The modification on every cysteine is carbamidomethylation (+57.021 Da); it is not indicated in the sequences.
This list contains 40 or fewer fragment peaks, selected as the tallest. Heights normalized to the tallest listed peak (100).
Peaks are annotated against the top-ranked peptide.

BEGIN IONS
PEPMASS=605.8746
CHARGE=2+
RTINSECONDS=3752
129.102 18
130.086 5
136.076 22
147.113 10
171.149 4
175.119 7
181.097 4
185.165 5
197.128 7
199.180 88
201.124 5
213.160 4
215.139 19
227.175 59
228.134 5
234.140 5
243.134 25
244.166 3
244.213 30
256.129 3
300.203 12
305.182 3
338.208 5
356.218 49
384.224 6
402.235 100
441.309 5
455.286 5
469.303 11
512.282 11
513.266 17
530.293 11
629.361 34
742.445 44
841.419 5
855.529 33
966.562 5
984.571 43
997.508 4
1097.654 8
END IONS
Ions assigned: y4 at 402.235; a2 at 199.180; b2 at 227.175; b3 at 356.218; y7 at 742.445; y9 at 984.571; y6 at 629.361; y8 at 855.529; LE internal at 243.134; LE-CO internal at 215.139; y1-H2O at 129.102; y5-NH3 at 513.266; y5 at 530.293; b4 at 469.303; y5-H2O at 512.282; y1 at 147.113; y10 at 1097.654; y4-H2O at 384.224; y9-H2O at 966.562; VQ internal at 228.134; y1-NH3 at 130.086; EIIV internal at 455.286; IV-CO internal at 185.165; b3-H2O at 338.208; a4 at 441.309; IV internal at 213.160; y3 at 305.182; PGT internal at 256.129
Ranking:
- ILEIIVQPGTK: secure
Formula: C56H99N13O16; Monoisotopic mass: 1209.7333 Da; Error: +1.1 ppm; Matched intensity: 85%; Bond coverage: 9 of 10; Taxon: Entamoeba histolytica

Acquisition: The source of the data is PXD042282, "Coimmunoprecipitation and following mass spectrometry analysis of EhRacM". Sample organism: Entamoeba histolytica HM-1:IMSS. Experimental condition: strain: HM-1:IMSS; material: trophozoites; genotype: empty vector (pEhEx-HA mock); treatment: DSP crosslinking; medium: BIS medium; extract: anti-HA co-immunoprecipitation eluate. The digest was prepared with trypsin. Source instrument: Orbitrap Fusion Lumos.